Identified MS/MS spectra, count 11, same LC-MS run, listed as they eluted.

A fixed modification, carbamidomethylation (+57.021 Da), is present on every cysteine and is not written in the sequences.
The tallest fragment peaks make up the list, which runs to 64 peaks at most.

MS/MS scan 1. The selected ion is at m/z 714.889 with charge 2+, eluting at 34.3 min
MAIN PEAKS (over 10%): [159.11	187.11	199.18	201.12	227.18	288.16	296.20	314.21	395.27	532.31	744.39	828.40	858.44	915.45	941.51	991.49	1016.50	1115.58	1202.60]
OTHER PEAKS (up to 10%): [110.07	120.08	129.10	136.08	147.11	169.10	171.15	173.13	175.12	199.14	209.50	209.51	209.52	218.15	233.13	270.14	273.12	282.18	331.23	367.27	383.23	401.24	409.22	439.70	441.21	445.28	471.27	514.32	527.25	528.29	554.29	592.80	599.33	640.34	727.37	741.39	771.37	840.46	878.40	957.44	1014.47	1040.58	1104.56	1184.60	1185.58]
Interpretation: LISVTGNPDSNLAK
Reliability: 99%
Monoisotopic mass: 1427.7620 Da | Precursor neutral mass: 1427.763 Da
Ion assignments: 147.11 = y(1), 218.15 = y(2), 331.23 = y(3), 445.28 = y(4), 532.31 = y(5), 744.39 = y(7), 858.44 = y(8), 915.45 = y(9), 1016.50 = y(10), 1115.58 = y(11), 1202.60 = y(12), 227.18 = b(2), 314.21 = b(3), 514.32 = b(5), 129.10 = y(1)-H2O, 201.12 = y(2)-NH3, 727.37 = y(7)-NH3, 1184.60 = y(12)-H2O, 1185.58 = y(12)-NH3, 592.80 = y(12)-H2O²⁺, 296.20 = b(3)-H2O, 395.27 = b(4)-H2O, 199.18 = a(2), 159.11 = SV-CO internal, 169.10 = SV-H2O internal, 187.11 = SV internal, 270.14 = SVT-H2O internal, 273.12 = TGN internal, 288.16 = SVT internal, 401.24 = ISVT internal, 527.25 = PDSNL internal

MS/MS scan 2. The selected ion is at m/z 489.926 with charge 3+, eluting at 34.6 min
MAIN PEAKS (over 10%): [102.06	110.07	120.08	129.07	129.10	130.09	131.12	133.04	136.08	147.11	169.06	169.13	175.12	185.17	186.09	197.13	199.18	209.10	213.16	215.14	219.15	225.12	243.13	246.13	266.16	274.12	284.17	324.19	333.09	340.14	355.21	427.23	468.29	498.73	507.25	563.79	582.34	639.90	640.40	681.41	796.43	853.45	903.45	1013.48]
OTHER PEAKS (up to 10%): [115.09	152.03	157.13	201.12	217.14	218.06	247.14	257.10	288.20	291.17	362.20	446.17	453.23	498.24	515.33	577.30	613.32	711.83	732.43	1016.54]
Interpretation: EIVLCGDVNIAHK
Reliability: 99%
Monoisotopic mass: 1466.7551 Da | Precursor neutral mass: 1466.756 Da
Ion assignments: 147.11 = y(1), 284.17 = y(2), 355.21 = y(3), 468.29 = y(4), 582.34 = y(5), 681.41 = y(6), 796.43 = y(7), 853.45 = y(8), 427.23 = y(8)²⁺, 1013.48 = y(9), 507.25 = y(9)²⁺, 563.79 = y(10)²⁺, 613.32 = y(11)²⁺, 243.13 = b(2), 129.10 = y(1)-H2O, 130.09 = y(1)-NH3, 266.16 = y(2)-H2O, 498.24 = y(9)-H2O²⁺, 498.73 = y(9)-NH3²⁺, 225.12 = b(2)-H2O, 324.19 = b(3)-H2O, 102.06 = a(1), 215.14 = a(2), 185.17 = IV-CO internal, 209.10 = AH internal, 213.16 = IV internal, 218.06 = CG internal, 246.13 = LC-CO internal, 274.12 = LC internal, 333.09 = CGD internal, 446.17 = LCGD internal, 110.07 = imm. H, 133.04 = imm. C(cam)

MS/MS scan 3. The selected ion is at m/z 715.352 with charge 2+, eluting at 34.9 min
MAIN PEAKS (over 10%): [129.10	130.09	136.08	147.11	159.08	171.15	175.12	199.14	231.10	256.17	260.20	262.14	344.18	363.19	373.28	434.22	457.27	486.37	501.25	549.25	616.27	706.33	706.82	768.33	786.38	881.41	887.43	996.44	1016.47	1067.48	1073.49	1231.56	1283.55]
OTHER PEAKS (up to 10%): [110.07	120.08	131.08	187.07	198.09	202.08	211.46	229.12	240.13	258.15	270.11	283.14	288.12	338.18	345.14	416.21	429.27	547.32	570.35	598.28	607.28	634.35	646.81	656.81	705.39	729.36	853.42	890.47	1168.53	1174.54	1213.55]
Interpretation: VVGTGETGLDYYR
Reliability: 99%
Monoisotopic mass: 1428.6885 Da | Species: Cupriavidus necator | Precursor neutral mass: 1428.689 Da
Ion assignments: 175.12 = y(1), 338.18 = y(2), 501.25 = y(3), 616.27 = y(4), 729.36 = y(5), 786.38 = y(6), 887.43 = y(7), 1016.47 = y(8), 1073.49 = y(9), 1174.54 = y(10), 1231.56 = y(11), 199.14 = b(2), 256.17 = b(3), 1213.55 = y(11)-H2O, 607.28 = y(11)-H2O²⁺, 656.81 = y(12)-H2O²⁺, 171.15 = a(2), 131.08 = GT-CO internal, 159.08 = GT internal, 187.07 = GE internal, 229.12 = LD internal, 231.10 = ET internal, 240.13 = VGT-H2O internal, 258.15 = VGT internal, 270.11 = TGE-H2O internal, 288.12 = TGE internal, 345.14 = GTGE internal, 136.08 = imm. Y
Looks chimeric with: YFFGSHVSTETGGAASSTAIR, charge 3, m/z 716.01; its peaks: 547.32 = y(5), 634.35 = y(6), 705.39 = y(7), 890.47 = y(10)

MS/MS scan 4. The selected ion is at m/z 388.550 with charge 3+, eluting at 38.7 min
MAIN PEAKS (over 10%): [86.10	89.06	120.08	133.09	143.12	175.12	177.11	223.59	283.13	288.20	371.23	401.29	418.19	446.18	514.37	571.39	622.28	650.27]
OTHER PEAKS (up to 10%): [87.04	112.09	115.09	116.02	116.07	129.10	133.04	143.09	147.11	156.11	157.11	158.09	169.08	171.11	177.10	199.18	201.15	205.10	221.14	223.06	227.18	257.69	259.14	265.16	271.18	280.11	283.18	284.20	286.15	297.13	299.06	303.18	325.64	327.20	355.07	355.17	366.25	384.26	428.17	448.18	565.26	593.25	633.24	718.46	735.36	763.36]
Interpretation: RECFGILLR
Reliability: 99%
Monoisotopic mass: 1162.6281 Da | Species: Cupriavidus necator | Precursor neutral mass: 1162.628 Da
Ion assignments: 175.12 = y(1), 288.20 = y(2), 401.29 = y(3), 201.15 = y(3)²⁺, 514.37 = y(4), 257.69 = y(4)²⁺, 571.39 = y(5), 718.46 = y(6), 286.15 = b(2), 446.18 = b(3), 223.59 = b(3)²⁺, 593.25 = b(4), 297.13 = b(4)²⁺, 650.27 = b(5), 325.64 = b(5)²⁺, 763.36 = b(6), 157.11 = y(1)-H2O, 158.09 = y(1)-NH3, 271.18 = y(2)-NH3, 384.26 = y(3)-NH3, 428.17 = b(3)-H2O, 633.24 = b(5)-NH3, 418.19 = a(3), 565.26 = a(4), 622.28 = a(5), 735.36 = a(6), 143.12 = GI-CO internal, 171.11 = GI internal, 177.10 = FG-CO internal, 199.18 = IL-CO internal, 205.10 = FG internal, 227.18 = IL internal, 284.20 = GIL internal, 86.10 = imm. L/I, 112.09 = imm. R-NH3, 120.08 = imm. F, 133.04 = imm. C(cam)

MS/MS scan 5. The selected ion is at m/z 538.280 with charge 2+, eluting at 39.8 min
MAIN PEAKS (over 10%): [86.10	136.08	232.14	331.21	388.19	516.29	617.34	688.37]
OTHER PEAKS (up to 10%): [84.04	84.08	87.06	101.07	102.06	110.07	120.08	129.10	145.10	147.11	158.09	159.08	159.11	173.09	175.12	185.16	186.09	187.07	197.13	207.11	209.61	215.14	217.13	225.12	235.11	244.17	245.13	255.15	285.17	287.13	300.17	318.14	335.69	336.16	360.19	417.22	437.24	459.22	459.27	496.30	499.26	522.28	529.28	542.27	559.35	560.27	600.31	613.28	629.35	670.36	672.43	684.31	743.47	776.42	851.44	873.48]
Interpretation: [Gln->pyro-Glu]-QLYATGQVGR
Reliability: 99%
Monoisotopic mass: 1074.5458 Da | Species: Cupriavidus necator | Precursor neutral mass: 1074.545 Da
Ion assignments: 175.12 = y(1), 232.14 = y(2), 331.21 = y(3), 459.27 = y(4), 516.29 = y(5), 617.34 = y(6), 688.37 = y(7), 851.44 = y(8), 225.12 = b(2), 388.19 = b(3), 459.22 = b(4), 560.27 = b(5), 158.09 = y(1)-NH3, 499.26 = y(5)-NH3, 600.31 = y(6)-NH3, 300.17 = y(6)-H2O²⁺, 670.36 = y(7)-H2O, 335.69 = y(7)-H2O²⁺, 417.22 = y(8)-H2O²⁺, 207.11 = b(2)-H2O, 542.27 = b(5)-H2O, 84.04 = a(1), 197.13 = a(2), 360.19 = a(3), 529.28 = prec-H2O²⁺, 145.10 = AT-CO internal, 159.08 = TG internal, 173.09 = AT internal, 186.09 = GQ internal, 235.11 = YA internal, 287.13 = TGQ internal, 318.14 = YAT-H2O internal, 336.16 = YAT internal, 86.10 = imm. L/I, 101.07 = imm. Q, 136.08 = imm. Y

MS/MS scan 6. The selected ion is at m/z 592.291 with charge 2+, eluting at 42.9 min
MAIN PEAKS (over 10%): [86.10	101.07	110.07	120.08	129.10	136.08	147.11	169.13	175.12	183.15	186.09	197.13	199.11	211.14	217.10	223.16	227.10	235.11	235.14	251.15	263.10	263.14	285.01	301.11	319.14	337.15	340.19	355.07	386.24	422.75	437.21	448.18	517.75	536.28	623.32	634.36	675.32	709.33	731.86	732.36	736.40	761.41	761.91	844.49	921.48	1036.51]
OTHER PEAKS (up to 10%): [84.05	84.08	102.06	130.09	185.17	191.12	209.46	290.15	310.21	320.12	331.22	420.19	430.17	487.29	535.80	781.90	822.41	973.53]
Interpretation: FDGQISVFDR
Reliability: 99%
Monoisotopic mass: 1182.5669 Da | Species: Cupriavidus necator | Precursor neutral mass: 1182.567 Da
Ion assignments: 175.12 = y(1), 290.15 = y(2), 437.21 = y(3), 536.28 = y(4), 623.32 = y(5), 736.40 = y(6), 921.48 = y(8), 1036.51 = y(9), 263.10 = b(2), 320.12 = b(3), 448.18 = b(4), 420.19 = y(3)-NH3, 430.17 = b(4)-H2O, 235.11 = a(2), 186.09 = GQ internal, 301.11 = DGQ internal, 84.05 = imm. Q-NH3, 86.10 = imm. L/I, 101.07 = imm. Q, 120.08 = imm. F

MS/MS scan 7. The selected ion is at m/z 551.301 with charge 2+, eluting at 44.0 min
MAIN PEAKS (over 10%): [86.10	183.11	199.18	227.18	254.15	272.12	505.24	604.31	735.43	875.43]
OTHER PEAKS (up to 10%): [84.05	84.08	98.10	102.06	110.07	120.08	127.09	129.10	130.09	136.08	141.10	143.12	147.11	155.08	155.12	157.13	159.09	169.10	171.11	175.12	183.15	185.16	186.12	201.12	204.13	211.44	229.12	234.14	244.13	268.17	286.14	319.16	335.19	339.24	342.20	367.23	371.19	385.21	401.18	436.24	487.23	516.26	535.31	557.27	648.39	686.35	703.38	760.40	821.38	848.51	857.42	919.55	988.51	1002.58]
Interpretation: LIDGVVWDGK
Reliability: 99%
Monoisotopic mass: 1100.5866 Da | Species: Cupriavidus necator | Precursor neutral mass: 1100.587 Da
Ion assignments: 147.11 = y(1), 204.13 = y(2), 319.16 = y(3), 505.24 = y(4), 604.31 = y(5), 703.38 = y(6), 760.40 = y(7), 875.43 = y(8), 988.51 = y(9), 227.18 = b(2), 342.20 = b(3), 129.10 = y(1)-H2O, 130.09 = y(1)-NH3, 186.12 = y(2)-H2O, 487.23 = y(4)-H2O, 686.35 = y(6)-NH3, 857.42 = y(8)-H2O, 199.18 = a(2), 201.12 = ID-CO internal, 229.12 = ID internal, 272.12 = DGV internal, 286.14 = IDG internal, 371.19 = DGVV internal, 385.21 = IDGV internal, 401.18 = VWD internal, 84.08 = imm. K-NH3, 86.10 = imm. L/I, 159.09 = imm. W

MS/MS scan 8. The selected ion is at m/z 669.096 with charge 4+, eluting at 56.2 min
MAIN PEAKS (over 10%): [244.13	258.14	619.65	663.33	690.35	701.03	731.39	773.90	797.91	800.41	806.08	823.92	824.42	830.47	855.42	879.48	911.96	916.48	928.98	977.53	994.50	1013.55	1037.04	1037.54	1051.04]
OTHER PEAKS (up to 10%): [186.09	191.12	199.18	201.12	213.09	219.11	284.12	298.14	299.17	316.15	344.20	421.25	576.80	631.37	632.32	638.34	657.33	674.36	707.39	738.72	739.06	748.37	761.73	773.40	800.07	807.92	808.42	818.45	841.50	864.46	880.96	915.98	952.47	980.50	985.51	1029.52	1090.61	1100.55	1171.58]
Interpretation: RYAPTTKPDELRADIEMLLSDPAA
Reliability: 90%
Monoisotopic mass: 2672.3480 Da | Species: Cupriavidus necator | Precursor neutral mass: 2672.355 Da
Ion assignments: 258.14 = y(3), 690.35 = b(6), 818.45 = b(7), 807.92 = b(14)²⁺, 864.46 = b(15)²⁺, 928.98 = b(16)²⁺, 619.65 = b(16)³⁺, 994.50 = b(17)²⁺, 663.33 = b(17)³⁺, 1051.04 = b(18)²⁺, 701.03 = b(18)³⁺, 738.72 = b(19)³⁺, 806.08 = b(21)³⁺, 201.12 = LS internal, 213.09 = PD internal, 284.12 = DPA internal, 298.14 = LSD-H2O internal, 316.15 = LSD internal, 739.06 = b(19)³⁺+i, 808.42 = b(14)²⁺+i
Looks chimeric with: TAAITGAFVAAHDAVSTMLR, charge 3, m/z 668.35; its peaks: 244.13 = b(3), 1029.52 = y(9), 1100.55 = y(10), 1171.58 = y(11)

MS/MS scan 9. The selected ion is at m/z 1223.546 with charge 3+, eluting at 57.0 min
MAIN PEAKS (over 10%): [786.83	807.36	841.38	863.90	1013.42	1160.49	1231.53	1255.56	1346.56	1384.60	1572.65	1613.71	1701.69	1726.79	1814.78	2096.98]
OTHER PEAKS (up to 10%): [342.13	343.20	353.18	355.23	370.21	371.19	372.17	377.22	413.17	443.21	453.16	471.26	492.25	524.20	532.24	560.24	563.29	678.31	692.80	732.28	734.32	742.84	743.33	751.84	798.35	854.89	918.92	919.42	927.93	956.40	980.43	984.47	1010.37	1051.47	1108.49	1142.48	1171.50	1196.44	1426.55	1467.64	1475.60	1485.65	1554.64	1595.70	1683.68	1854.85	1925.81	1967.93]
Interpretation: IEEALDGHDAGFETQLQLEPEDAFGDYDADMVK
Reliability: 99%
Monoisotopic mass: 3667.6148 Da | Precursor neutral mass: 3667.616 Da
Ion assignments: 377.22 = y(3), 492.25 = y(4), 563.29 = y(5), 678.31 = y(6), 841.38 = y(7), 956.40 = y(8), 1013.42 = y(9), 1160.49 = y(10), 1231.53 = y(11), 1346.56 = y(12), 1475.60 = y(13), 1572.65 = y(14), 786.83 = y(14)²⁺, 1701.69 = y(15), 1814.78 = y(16), 372.17 = b(3), 443.21 = b(4), 980.43 = b(9), 1051.47 = b(10), 1108.49 = b(11), 1255.56 = b(12), 1384.60 = b(13), 692.80 = b(13)²⁺, 1485.65 = b(14), 743.33 = b(14)²⁺, 1613.71 = b(15), 807.36 = b(15)²⁺, 1726.79 = b(16), 863.90 = b(16)²⁺, 1854.85 = b(17), 927.93 = b(17)²⁺, 1967.93 = b(18), 984.47 = b(18)²⁺, 2096.98 = b(19), 1142.48 = y(10)-H2O, 1554.64 = y(14)-H2O, 1683.68 = y(15)-H2O, 1925.81 = y(17)-NH3, 1467.64 = b(14)-H2O, 734.32 = b(14)-H2O²⁺, 1595.70 = b(15)-H2O, 798.35 = b(15)-H2O²⁺, 854.89 = b(16)-H2O²⁺, 918.92 = b(17)-H2O²⁺, 919.42 = b(17)-NH3²⁺, 342.13 = PED internal, 343.20 = TQL internal, 353.18 = QLE-H2O internal, 355.23 = LQL internal, 370.21 = QLQ internal, 371.19 = QLE internal, 413.17 = PEDA internal, 471.26 = TQLQ internal, 560.24 = PEDAF internal

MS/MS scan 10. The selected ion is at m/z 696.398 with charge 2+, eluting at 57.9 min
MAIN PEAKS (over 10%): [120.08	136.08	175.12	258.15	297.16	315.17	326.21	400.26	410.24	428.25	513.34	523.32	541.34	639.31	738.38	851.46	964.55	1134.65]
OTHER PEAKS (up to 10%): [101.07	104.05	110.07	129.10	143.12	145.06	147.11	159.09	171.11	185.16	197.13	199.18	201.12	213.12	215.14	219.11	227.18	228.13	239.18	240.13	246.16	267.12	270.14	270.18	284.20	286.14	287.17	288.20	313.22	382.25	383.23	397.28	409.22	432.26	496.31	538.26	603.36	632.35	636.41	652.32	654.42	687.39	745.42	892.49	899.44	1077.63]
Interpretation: SGLGILLVTEYAR
Reliability: 99%
Monoisotopic mass: 1390.7820 Da | Species: Cupriavidus necator | Precursor neutral mass: 1390.781 Da
Ion assignments: 175.12 = y(1), 246.16 = y(2), 409.22 = y(3), 538.26 = y(4), 639.31 = y(5), 738.38 = y(6), 851.46 = y(7), 964.55 = y(8), 1077.63 = y(9), 1134.65 = y(10), 145.06 = b(2), 258.15 = b(3), 315.17 = b(4), 428.25 = b(5), 541.34 = b(6), 654.42 = b(7), 240.13 = b(3)-H2O, 297.16 = b(4)-H2O, 410.24 = b(5)-H2O, 523.32 = b(6)-H2O, 636.41 = b(7)-H2O, 287.17 = a(4), 400.26 = a(5), 513.34 = a(6), 687.39 = prec-H2O²⁺, 143.12 = GL-CO internal, 171.11 = GL internal, 199.18 = IL-CO internal, 201.12 = VT internal, 227.18 = IL internal, 228.13 = GLG internal, 284.20 = LGI internal, 397.28 = LGIL internal, 136.08 = imm. Y

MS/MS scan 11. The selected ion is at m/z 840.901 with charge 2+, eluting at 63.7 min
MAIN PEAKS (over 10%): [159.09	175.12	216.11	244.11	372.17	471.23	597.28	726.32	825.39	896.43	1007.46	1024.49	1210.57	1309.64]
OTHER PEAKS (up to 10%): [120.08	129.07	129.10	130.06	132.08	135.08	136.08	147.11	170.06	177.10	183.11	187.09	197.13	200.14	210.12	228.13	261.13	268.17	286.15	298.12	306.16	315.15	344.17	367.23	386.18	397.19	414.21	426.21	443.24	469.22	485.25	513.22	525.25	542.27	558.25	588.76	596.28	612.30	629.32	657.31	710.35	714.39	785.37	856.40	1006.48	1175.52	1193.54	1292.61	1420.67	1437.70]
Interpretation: GWQVWQAVEQYMR
Reliability: 99%
Monoisotopic mass: 1679.7878 Da | Species: Cupriavidus necator | Precursor neutral mass: 1679.787 Da
Ion assignments: 175.12 = y(1), 306.16 = y(2), 469.22 = y(3), 597.28 = y(4), 726.32 = y(5), 825.39 = y(6), 896.43 = y(7), 1024.49 = y(8), 1210.57 = y(9), 1309.64 = y(10), 1437.70 = y(11), 244.11 = b(2), 372.17 = b(3), 471.23 = b(4), 657.31 = b(5), 785.37 = b(6), 856.40 = b(7), 1006.48 = y(8)-H2O, 1007.46 = y(8)-NH3, 1193.54 = y(9)-NH3, 1292.61 = y(10)-NH3, 1420.67 = y(11)-NH3, 710.35 = y(11)-H2O²⁺, 216.11 = a(2), 344.17 = a(3), 443.24 = a(4), 629.32 = a(5), 200.14 = QV-CO internal, 228.13 = QV internal, 286.15 = VW internal, 315.15 = WQ internal, 386.18 = WQA internal, 414.21 = WQV internal, 485.25 = VWQA internal, 542.27 = QVWQ internal, 136.08 = imm. Y, 159.09 = imm. W

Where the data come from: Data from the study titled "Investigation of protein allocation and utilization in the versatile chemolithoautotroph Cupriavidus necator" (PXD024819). Taxonomy: Cupriavidus necator H16. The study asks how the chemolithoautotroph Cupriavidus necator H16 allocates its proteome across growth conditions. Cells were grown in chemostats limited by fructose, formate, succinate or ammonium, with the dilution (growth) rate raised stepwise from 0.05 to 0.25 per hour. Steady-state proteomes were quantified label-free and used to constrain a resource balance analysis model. Bead-beating lysis in urea/TEAB, DTT reduction, chloroacetamide alkylation, Lys-C and trypsin digestion, SPE cleanup; nanoLC C18 (50 cm) 90 min gradient on Q Exactive HF, data-dependent top-8 acquisition, label-free. The sample: strain: H16 (DSM 428); genome: GCA_000009285.2; material: whole cells; setting: chemostat steady state; medium: minimal medium, ammonium limitation (fructose carbon source); dilution rate: 0.25 per hour. Protease used: trypsin. MS/MS on Q Exactive HF, fragmentation by HCD.